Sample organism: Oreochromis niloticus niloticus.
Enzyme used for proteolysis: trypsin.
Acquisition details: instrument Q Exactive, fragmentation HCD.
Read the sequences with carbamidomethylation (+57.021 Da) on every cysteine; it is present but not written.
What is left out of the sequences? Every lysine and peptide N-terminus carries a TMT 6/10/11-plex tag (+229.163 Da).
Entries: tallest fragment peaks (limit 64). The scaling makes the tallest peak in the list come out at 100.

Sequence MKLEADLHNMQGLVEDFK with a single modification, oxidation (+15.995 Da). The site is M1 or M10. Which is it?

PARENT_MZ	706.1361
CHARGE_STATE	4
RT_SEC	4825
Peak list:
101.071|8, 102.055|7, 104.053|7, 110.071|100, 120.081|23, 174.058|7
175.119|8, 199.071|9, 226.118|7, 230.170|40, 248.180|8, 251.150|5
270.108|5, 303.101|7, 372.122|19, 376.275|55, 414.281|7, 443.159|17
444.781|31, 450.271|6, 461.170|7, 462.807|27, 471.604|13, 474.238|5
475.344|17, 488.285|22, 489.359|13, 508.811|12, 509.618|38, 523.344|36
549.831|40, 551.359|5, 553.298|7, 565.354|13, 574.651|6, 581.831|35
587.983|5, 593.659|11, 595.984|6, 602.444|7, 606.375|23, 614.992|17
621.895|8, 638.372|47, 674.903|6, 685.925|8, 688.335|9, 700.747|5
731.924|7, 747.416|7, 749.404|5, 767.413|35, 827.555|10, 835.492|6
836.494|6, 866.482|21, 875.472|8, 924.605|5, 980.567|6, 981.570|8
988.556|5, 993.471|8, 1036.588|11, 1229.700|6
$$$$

The residue carrying it is M1: M(ox)KLEADLHNMQGLVEDFK. The assignment to M1 agrees with b8^3 at 471.604, b9^3 at 509.618 and b6^2 at 581.831, while the assignment to M10 does not.

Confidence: 98%
Assigned peaks: 101.071: Q immonium, 102.055: E immonium, 104.053: M immonium, 110.071: H immonium, 120.081: F immonium, 230.170: intact tag, 251.150: internal-LH, 376.275: y1, 471.604: b8^3, 509.618: b9^3, 523.344: y2, 553.298: b10^3, 581.831: b6^2, 595.984: b11^3, 614.992: b12^3, 638.372: y3, 749.404: y4-18, 767.413: y4, 866.482: y5, 1036.588: y7